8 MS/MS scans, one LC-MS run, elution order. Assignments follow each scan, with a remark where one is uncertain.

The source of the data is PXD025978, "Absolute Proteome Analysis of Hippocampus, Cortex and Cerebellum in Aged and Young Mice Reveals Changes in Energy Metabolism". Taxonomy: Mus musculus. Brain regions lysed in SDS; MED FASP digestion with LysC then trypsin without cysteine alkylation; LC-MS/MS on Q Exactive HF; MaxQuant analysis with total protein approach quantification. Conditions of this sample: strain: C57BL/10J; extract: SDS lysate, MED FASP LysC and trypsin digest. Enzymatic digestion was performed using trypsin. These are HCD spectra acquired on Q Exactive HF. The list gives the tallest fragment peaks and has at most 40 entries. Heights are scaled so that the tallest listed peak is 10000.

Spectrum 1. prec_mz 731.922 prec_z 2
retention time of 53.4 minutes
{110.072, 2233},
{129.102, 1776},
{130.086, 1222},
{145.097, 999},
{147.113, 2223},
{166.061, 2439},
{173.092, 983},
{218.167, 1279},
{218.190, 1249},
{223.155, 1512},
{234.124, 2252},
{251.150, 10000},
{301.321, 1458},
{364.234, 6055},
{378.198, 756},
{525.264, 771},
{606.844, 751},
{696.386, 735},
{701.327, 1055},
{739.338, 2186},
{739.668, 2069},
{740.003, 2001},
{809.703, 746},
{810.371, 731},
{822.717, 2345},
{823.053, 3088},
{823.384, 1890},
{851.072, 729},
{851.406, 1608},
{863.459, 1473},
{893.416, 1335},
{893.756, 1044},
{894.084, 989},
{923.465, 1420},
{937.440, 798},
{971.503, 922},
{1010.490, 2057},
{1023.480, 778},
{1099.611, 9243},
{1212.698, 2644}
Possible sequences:
  IHLPETVEQLRK	good
Cleavages seen: 3 of 11; Protein's organism: Mus musculus
Peak assignments:
b2	251.150
y9	1099.611
b3	364.234
y10	1212.698
Imm-H	110.072
y1	147.113
y1-H2O	129.102
a2	223.155
y1-NH3	130.086

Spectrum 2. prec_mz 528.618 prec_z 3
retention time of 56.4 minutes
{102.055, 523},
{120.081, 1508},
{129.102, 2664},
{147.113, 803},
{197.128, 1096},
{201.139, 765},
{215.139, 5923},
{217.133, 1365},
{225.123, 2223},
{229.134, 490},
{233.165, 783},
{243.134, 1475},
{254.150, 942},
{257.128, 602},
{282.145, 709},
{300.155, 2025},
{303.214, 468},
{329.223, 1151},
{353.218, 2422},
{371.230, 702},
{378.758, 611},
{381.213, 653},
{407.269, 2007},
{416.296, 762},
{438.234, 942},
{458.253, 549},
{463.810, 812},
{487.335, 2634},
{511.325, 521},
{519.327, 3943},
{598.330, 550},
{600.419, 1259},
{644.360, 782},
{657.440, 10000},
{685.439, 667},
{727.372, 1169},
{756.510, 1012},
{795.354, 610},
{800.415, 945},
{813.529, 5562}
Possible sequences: not identified
Some peaks fit a peptide that may have been co-isolated: ELGVGLALRK (2+, m/z 528.33): y1 147.113, b2 243.134, b3 300.155, y2 303.214, y3 416.296, y4 487.335, y5 600.419, y6 657.440, y7 756.510, y8 813.529

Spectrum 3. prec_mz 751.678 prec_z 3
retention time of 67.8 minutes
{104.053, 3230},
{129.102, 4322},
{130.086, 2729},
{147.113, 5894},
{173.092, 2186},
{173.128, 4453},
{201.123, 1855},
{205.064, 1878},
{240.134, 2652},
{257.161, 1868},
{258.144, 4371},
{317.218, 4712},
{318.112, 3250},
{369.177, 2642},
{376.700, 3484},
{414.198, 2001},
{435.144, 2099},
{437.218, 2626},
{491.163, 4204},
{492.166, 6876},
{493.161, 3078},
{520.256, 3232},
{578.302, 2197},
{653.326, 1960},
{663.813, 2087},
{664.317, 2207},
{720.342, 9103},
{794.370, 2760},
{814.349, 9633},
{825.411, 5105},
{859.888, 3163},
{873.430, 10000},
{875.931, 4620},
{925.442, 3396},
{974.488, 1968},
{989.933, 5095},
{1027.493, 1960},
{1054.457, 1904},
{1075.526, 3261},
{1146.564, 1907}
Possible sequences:
  ERNMAPDLRQDFNMMEQK	good
Cleavages seen: 6 of 17; Protein's organism: Mus musculus
Peak assignments:
b7	814.349
y11^2	720.342
y1	147.113
b16^2	989.933
y2-NH3	258.144
y1-H2O	129.102
Imm-M	104.053
b14^2	859.888
b13^2	794.370
y1-NH3	130.086
b11^2 isotope	664.317
b11^2	663.813
y2-H2O	257.161

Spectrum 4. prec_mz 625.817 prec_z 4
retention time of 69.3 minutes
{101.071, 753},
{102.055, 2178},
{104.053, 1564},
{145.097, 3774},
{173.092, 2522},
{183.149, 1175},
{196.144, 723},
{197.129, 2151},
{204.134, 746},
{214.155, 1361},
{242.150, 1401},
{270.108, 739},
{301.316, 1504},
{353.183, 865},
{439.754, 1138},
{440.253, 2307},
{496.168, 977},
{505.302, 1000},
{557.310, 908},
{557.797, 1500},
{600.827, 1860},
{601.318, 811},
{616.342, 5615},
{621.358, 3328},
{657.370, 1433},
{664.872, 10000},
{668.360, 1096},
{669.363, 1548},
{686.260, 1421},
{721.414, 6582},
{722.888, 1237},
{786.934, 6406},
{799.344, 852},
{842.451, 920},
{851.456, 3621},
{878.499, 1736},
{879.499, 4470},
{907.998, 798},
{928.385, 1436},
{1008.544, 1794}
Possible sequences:
  TAEDGPDLEMLSGQERVALANRK	good
Cleavages seen: 7 of 22; Protein's organism: Mus musculus
Peak assignments:
y12^2	664.872
y13^2	721.414
y14^2	786.934
a2	145.097
y15^2	851.456
y11^2	621.358
b2	173.092
Imm-E	102.055
Imm-M	104.053
b9	928.385
b7	686.260
y15-H2O^2	842.451
b8	799.344
y16^2	907.998
Imm-Q	101.071
internal DGP	270.108

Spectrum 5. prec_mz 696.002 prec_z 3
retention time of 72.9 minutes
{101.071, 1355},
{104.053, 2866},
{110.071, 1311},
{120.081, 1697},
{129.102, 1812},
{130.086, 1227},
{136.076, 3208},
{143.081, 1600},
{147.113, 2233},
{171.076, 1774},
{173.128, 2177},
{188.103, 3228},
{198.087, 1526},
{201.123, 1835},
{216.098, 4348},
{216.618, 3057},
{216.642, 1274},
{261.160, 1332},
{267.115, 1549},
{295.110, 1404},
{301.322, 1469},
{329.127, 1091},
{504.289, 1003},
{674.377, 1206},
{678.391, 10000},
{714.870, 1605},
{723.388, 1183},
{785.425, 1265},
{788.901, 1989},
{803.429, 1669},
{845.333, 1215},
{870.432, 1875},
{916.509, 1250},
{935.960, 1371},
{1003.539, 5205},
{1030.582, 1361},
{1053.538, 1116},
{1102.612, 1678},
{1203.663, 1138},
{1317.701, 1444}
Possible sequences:
  NTMYMQNTVSLEEELRK	firm
Cleavages seen: 12 of 16; Protein's organism: Mus musculus
Peak assignments:
y8	1003.539
b2	216.098
a2	188.103
Imm-Y	136.076
Imm-M	104.053
y1	147.113
internal TV-CO	173.128
y13^2	788.901
y14^2	870.432
internal TV	201.123
y1-H2O	129.102
y9	1102.612
y6	803.429
y12-NH3^2	714.870
internal MY-CO	267.115
b2-H2O	198.087
y11	1317.701
internal MY	295.110
y15^2	935.960
Imm-Q	101.071
y6-H2O	785.425
y7	916.509
y1-NH3	130.086
y5	674.377
y12^2	723.388
y10	1203.663
b3-H2O	329.127

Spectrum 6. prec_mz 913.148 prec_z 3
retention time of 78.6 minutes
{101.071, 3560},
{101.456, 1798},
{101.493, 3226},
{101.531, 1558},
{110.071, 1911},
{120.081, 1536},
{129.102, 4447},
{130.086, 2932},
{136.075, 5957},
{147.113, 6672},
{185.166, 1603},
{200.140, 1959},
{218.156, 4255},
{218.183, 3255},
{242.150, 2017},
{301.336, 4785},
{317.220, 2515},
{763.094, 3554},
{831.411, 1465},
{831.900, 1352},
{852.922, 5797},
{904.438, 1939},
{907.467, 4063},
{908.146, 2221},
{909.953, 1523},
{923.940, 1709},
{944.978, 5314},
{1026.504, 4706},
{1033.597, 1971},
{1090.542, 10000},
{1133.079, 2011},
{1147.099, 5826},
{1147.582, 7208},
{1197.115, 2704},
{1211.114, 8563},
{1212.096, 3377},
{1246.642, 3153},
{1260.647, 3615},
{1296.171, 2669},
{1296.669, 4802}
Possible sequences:
  ATYDIEVNTRRAQADLAYQLQVAK	good
Cleavages seen: 8 of 23; Protein's organism: Mus musculus
Peak assignments:
b19^2	1090.542
b21^2	1211.114
y1	147.113
Imm-Y	136.075
b20^2	1147.099
b15^2	852.922
b17^2	944.978
b23^2 isotope	1296.669
b18^2	1026.504
y1-H2O	129.102
p-NH3^3	907.467
b22^2	1260.647
Imm-Q	101.071
y1-NH3	130.086
b23^2	1296.171
y3	317.220
internal QL	242.150
y9	1033.597
y2-H2O	200.140

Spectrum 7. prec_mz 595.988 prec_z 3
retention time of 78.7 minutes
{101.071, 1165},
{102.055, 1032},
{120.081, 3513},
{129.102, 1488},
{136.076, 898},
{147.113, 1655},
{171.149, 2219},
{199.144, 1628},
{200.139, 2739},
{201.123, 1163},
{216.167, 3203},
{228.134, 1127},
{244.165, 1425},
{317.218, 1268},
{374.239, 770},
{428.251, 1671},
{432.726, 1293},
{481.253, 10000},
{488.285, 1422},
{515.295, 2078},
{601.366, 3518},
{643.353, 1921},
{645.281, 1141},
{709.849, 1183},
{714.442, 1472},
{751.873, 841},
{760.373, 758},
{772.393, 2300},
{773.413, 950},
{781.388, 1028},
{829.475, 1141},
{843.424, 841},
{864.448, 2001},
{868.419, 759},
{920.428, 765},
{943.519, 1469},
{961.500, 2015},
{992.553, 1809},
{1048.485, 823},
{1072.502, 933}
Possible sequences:
  GRSTLQEANDILNNLK	firm
Cleavages seen: 10 of 15; Protein's organism: Mus musculus
Peak assignments:
y5	601.366
b7	772.393
b5	515.295
b6	643.353
y1	147.113
y1-H2O	129.102
y6	714.442
y8	943.519
y4	488.285
Imm-Q	101.071
y7	829.475
Imm-E	102.055
b10	1072.502
b8	843.424
y3	374.239

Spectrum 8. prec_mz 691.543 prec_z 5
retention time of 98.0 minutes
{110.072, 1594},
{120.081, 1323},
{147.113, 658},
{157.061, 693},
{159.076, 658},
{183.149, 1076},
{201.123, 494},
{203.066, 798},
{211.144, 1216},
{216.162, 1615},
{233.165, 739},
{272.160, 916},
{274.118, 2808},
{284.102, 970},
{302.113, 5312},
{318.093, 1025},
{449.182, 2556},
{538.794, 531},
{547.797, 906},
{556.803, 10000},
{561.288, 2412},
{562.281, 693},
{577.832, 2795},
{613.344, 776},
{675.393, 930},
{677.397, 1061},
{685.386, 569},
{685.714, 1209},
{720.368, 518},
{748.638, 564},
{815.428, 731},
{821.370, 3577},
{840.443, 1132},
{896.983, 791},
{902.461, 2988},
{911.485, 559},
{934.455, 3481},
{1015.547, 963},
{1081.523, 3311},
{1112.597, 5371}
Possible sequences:
  SDDFLLGNHGYDNALAEMHPIFLAHGPAFRK	tentative
Peak assignments:
Imm-H	110.072
Imm-F	120.081
y12^2	677.397
b3	318.093
y6	675.393
b2	203.066
y1	147.113
y16^2	911.485
Apparently also in the isolation window: DWFIEMPTESK (2+, m/z 691.82): b2 302.113, b3 449.182, y5 561.288, y7 821.370, y8 934.455, y9 1081.523